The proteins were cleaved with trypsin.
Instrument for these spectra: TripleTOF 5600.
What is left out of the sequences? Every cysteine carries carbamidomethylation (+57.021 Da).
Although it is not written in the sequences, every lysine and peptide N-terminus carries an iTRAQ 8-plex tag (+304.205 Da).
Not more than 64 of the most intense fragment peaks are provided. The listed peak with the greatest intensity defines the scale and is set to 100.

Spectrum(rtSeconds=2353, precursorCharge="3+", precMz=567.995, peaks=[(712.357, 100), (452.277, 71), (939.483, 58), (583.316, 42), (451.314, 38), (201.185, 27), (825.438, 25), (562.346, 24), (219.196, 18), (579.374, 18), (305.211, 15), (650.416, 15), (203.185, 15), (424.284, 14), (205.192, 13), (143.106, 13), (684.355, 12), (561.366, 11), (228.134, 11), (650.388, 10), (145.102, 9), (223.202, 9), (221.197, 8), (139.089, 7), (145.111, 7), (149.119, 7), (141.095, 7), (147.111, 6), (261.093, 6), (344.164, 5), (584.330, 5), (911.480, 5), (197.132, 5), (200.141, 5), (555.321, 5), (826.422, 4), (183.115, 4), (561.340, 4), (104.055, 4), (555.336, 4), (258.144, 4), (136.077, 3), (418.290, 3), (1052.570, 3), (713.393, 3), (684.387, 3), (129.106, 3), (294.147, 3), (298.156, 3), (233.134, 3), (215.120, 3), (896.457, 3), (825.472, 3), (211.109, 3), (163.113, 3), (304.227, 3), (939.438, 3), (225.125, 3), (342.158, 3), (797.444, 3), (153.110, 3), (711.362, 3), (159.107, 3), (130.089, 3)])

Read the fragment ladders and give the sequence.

The precursor ion at m/z 567.995 carries charge 3+, so its neutral mass is 1700.963 Da.

Starting from a proton (1.007), the b series reads from the N-terminus:
b1 452.277: +451.270 = F with the terminal +304.21
b2 583.316: +131.039 = M
b3 712.357: +129.041 = E
b4 825.438: +113.081 = L/I
b5 939.483: +114.045 = N
b6 1052.570: +113.087 = L/I
From the last b ion up to MH+ less water: 631.39 = a gap that this step does not resolve

Sequence with mass gaps: FMELNL[631.39]. Any L could be I.

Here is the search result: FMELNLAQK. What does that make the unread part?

631.39 = AQK(+304.21) (calculated 631.396)
Whole peptide: calculated 1700.974 Da, measured 1700.963.

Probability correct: 99%
Ion assignments: b(3)+ (712.36) | b(1)+ (452.28) | b(5)+ (939.48) | b(2)+ (583.32) | y(1)+ (451.31) | b(4)+ (825.44) | y(2)-NH3+ (562.35) | y(2)+ (579.37) | intact tag (305.21) | a(1)+ (424.28) | int LN (228.13) | a(2)+ (555.32) | b(6)+ (1052.57) | a(4)+ (797.44)